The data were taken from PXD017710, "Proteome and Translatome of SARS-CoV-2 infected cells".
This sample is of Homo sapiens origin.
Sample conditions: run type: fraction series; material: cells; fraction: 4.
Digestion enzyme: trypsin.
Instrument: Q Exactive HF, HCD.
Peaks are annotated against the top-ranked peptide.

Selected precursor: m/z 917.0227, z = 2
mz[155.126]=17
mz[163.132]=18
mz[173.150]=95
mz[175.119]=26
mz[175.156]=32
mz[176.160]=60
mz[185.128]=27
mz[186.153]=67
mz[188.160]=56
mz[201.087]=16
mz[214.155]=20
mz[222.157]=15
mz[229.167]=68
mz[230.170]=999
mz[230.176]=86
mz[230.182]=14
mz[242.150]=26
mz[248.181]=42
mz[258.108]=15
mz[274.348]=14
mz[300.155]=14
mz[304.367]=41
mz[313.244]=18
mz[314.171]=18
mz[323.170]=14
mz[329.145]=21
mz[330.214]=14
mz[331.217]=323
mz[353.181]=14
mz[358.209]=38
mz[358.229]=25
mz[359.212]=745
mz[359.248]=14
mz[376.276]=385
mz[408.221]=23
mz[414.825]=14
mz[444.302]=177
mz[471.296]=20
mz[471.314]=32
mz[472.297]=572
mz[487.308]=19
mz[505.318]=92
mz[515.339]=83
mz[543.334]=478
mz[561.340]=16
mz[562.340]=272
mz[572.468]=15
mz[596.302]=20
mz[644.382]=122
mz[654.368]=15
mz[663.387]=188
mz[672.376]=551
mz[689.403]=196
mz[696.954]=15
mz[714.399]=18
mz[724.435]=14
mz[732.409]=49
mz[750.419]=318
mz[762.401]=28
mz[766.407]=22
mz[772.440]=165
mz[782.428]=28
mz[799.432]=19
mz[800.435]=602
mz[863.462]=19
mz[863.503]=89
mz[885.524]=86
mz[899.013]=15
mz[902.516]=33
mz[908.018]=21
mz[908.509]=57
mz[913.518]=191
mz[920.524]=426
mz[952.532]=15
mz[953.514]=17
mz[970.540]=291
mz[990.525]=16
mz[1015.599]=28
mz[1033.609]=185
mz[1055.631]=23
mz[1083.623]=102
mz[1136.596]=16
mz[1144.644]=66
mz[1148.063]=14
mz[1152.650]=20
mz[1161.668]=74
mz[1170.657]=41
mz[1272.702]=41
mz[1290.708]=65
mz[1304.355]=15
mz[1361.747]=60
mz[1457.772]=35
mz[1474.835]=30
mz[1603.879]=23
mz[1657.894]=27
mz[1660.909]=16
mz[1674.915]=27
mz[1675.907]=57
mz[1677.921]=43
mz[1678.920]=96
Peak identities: 376.276 -> y1 +K(+229.16), 505.318 -> y2 +E, 562.340 -> y3 +G, 663.387 -> y4 +T, 750.419 -> y5 +S, 863.503 -> y6 +L, 920.524 -> y7 +G, 1033.609 -> y8 +L, 1161.668 -> y9 +Q, 1290.708 -> y10 +E, 1361.747 -> y11 +A, 1474.835 -> y12 +L, 359.212 -> b1 +(+229.16)-E, 472.297 -> b2 +L, 543.334 -> b3 +A, 672.376 -> b4 +E, 800.435 -> b5 +Q, 913.518 -> b6 +L, 970.540 -> b7 +G, 1083.623 -> b8 +L, 1170.657 -> b9 +S, 1457.772 -> b12 +TGE, 359.248 -> y1-NH3, 487.308 -> y2-H2O, 732.409 -> y5-H2O, 902.516 -> y7-H2O, 1015.599 -> y8-H2O, 1144.644 -> y9-NH3, 1272.702 -> y10-H2O, 654.368 -> b4-H2O, 782.428 -> b5-H2O, 952.532 -> b7-H2O, 953.514 -> b7-NH3, 1152.650 -> b9-H2O, 331.217 -> a1, 444.302 -> a2, 515.339 -> a3, 644.382 -> a4, 772.440 -> a5, 885.524 -> a6, 1055.631 -> a8, 908.018 -> parent-H2O 2+, 908.509 -> parent-NH3 2+, 185.128 -> internal-LA, 201.087 -> internal-AE, 214.155 -> internal-QL-CO, 242.150 -> internal-QL, 258.108 -> internal-EQ, 314.171 -> internal-LAE, 329.145 -> internal-AEQ, 230.170 -> cleaved tag
Peptide candidates:
1. (+229.16)-ELAEQLGLSTGEK(+229.16) [high, 99%]
PTMs: a TMT 6/10/11-plex tag on the N-terminus and a TMT 6/10/11-plex tag on K13
Molecular formula: C74[13C]8H139N17[15N]2O27
Monoisotopic mass: 1832.0297 Da
Error: +0.6 ppm
Backbone bonds with an ion: 12 of 12
From protein: Eukaryotic translation initiation factor 3 subunit G (EIF3G, O75821)
Position in protein: 181-193
Organism: Homo sapiens
Precursor neutral mass: 1832.031 Da
Order not shown by the fragments: none